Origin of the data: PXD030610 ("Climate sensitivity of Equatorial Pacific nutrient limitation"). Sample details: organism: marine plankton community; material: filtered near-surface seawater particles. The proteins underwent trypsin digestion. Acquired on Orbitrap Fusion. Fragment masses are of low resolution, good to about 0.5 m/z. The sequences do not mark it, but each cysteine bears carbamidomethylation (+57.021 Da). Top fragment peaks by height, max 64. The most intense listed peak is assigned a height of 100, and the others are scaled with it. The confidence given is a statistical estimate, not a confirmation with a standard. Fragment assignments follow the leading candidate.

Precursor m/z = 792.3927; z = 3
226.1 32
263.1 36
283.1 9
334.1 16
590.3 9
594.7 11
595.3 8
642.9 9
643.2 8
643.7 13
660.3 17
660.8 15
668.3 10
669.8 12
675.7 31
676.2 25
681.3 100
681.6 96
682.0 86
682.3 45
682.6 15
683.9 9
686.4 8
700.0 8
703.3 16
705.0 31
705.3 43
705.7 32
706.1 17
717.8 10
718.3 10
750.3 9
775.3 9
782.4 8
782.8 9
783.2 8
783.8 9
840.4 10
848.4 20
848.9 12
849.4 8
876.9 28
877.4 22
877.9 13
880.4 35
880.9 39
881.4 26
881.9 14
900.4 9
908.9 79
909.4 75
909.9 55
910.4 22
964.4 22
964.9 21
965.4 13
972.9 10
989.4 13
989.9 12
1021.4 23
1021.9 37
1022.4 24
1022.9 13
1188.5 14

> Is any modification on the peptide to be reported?
Yes. To report: oxidation on M11.

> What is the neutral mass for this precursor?
Mass (neutral) 2374.156 Da, computed as (m/z − 1.00728) × 3.

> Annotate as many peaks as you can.
263.1: b2
334.1: b3
590.3: y5
595.3: y10++
642.9: b12++
668.3: y11++
681.3: y18+++
686.4: y6-NH3
700.0: b13++
703.3: y6
705.3: y19+++
717.8: y12++
782.8: y13++
840.4: y7
880.9: y15++
908.9: y16++
972.9: y17++
1021.9: y18++
1188.5: y10

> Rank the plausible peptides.
FDAPQGPVEVM(ox)PNHHLSQTVR
Match confidence: 99%
Not ruled out: none close